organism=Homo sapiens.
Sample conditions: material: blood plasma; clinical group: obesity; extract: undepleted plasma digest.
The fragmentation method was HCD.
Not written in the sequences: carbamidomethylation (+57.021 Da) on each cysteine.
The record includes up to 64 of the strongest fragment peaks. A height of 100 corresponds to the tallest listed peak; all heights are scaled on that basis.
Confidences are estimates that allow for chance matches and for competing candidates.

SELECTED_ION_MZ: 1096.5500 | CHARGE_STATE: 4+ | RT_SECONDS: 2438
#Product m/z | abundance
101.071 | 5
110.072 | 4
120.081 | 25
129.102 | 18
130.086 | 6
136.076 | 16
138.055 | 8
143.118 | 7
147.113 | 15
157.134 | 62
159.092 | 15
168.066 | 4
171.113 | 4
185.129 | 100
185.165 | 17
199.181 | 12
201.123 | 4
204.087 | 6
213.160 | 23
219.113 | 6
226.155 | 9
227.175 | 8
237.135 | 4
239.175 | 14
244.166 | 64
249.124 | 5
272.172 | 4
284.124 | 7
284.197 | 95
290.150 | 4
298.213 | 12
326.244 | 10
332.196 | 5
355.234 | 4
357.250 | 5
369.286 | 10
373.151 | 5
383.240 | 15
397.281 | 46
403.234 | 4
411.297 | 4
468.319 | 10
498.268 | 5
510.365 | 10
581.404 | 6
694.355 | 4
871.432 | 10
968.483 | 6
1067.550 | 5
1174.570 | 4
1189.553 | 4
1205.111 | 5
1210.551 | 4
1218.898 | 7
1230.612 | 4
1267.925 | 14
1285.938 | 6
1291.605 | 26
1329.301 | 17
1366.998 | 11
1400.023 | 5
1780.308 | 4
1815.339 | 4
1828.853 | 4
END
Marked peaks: 185.13 is b2; 284.20 is b3; 397.28 is b4; 510.37 is b5; 581.40 is b6; 157.13 is a2; 369.29 is a4; 143.12 is VA-CO internal; 171.11 is VA internal; 185.17 is LV-CO internal; 199.18 is LI-CO internal; 201.12 is VT internal; 213.16 is LV internal; 219.11 is AF internal; 227.18 is LI internal; 237.14 is HV internal; 290.15 is AFA internal; 298.21 is LIA internal; 326.24 is LVL internal; 332.20 is IAF internal; 403.23 is IAFA internal; 101.07 is immonium Q; 110.07 is immonium H; 120.08 is immonium F; 136.08 is immonium Y
Best match: ALVLIAFAQYLQQCPFEDHVKLVNEVTEFAKTCVADES
Confidence: tentative, 60%